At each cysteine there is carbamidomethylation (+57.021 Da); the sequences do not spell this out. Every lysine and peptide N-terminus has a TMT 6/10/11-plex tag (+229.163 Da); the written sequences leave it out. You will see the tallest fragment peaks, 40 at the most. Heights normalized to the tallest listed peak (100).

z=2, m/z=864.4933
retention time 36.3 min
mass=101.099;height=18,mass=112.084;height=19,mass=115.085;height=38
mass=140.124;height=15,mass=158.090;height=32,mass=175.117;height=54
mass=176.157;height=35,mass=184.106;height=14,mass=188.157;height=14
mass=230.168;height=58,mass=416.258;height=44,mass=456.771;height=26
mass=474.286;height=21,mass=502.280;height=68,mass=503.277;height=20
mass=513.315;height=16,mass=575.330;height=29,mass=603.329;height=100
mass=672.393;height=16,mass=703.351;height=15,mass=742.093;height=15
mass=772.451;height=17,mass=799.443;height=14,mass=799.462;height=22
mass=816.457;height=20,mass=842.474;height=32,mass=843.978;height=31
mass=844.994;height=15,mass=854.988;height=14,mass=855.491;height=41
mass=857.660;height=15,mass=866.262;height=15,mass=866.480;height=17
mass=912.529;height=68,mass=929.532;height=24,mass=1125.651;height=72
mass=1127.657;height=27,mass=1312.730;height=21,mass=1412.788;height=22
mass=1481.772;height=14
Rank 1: SGQTPVLIATDVAAR
Confidence: 90%
Mods: only the fixed ones
Elemental formula: C72[13C]4H131N20[15N]O24
Calculated mass: 1726.9780 Da
Mass error: -3.5 ppm
Bonds covered: 6 of 14
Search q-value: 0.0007
Neutral mass: 1726.972 Da
What each peak is:
175.117 y(1)
416.258 y(4)
816.457 y(8)
929.532 y(9)
1125.651 y(11)
502.280 b(3)
603.329 b(4)
799.443 b(6)
912.529 b(7)
1312.730 b(11)
158.090 y(1)-NH3
474.286 a(3)
575.330 a(4)
855.491 prec-H2O++
230.168 tag ion

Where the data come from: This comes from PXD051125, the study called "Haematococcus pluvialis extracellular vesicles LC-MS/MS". The sample: organism: Haematococcus pluvialis; material: extracellular vesicles from culture medium; treatment: high light (350 µmol/m2/s) and sodium acetate (45 mM) stress; extract: exosome protein extraction kit, tryptic peptides; method: TMT labelling, HPLC fractionation, LC-MS/MS. Proteins were subjected to digestion with trypsin.